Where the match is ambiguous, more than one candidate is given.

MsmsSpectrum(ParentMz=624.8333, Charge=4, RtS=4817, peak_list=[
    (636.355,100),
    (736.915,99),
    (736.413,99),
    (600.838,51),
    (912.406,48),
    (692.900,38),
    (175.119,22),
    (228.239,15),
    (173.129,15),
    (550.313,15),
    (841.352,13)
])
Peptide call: DGSLHETTALSLATQVLEALRDR - high
Modifications: none
Molecular formula: C105H178N32O38
Calculated monoisotopic mass: 2495.2980 Da
Error: +2.4 ppm
Matched intensity: 91%
Backbone bonds with an ion: 7 of 22
Source protein: 3-ketoacyl-CoA thiolase (CCNA_00075, A0A0H3C565)
Species: Caulobacter vibrioides
What each peak is:
ion	m/z
y11++	636.355
y13++ isotope	736.915
y13++	736.413
y10++	600.838
b9+	912.406
y12++	692.900
y1+	175.119
y9++	550.313

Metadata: In terms of species, the sample is from Caulobacter vibrioides. Conditions of this sample: strain: NA1000 derivative; material: cells; extract: anti-FLAG co-immunoprecipitation after formaldehyde crosslinking. Peptides were produced with trypsin as the protease. Acquisition details: instrument Q Exactive Plus, fragmentation HCD.